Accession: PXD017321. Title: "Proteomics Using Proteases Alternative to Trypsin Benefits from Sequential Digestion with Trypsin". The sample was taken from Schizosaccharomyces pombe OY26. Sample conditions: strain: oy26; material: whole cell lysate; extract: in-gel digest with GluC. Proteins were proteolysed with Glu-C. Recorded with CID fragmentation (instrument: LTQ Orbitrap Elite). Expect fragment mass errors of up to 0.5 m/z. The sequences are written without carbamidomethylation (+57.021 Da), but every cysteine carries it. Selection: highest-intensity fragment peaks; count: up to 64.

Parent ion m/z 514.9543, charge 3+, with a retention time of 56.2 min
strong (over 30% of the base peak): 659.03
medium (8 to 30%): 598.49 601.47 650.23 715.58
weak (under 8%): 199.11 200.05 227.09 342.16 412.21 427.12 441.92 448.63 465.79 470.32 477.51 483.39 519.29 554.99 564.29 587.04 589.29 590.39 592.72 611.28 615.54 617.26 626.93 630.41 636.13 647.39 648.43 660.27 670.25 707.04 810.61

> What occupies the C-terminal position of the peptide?
Glutamate [E].

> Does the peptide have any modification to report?
No, nothing to report.

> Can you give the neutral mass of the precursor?
1541.841 Da, calculated as (m/z − 1.00728) × 3.

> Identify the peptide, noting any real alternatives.
LLDGQKLQGAATAKE (0.99)

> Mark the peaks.
199.11 -> a2, 227.09 -> b2, 598.49 -> b12++, 601.47 -> y12++, 647.39 -> y7, 648.43 -> y7 isotope, 650.23 -> y13-H2O++ or y13-NH3++, 659.03 -> y13++, 715.58 -> y14++

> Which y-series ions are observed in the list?
y7, y12, y13 and y14.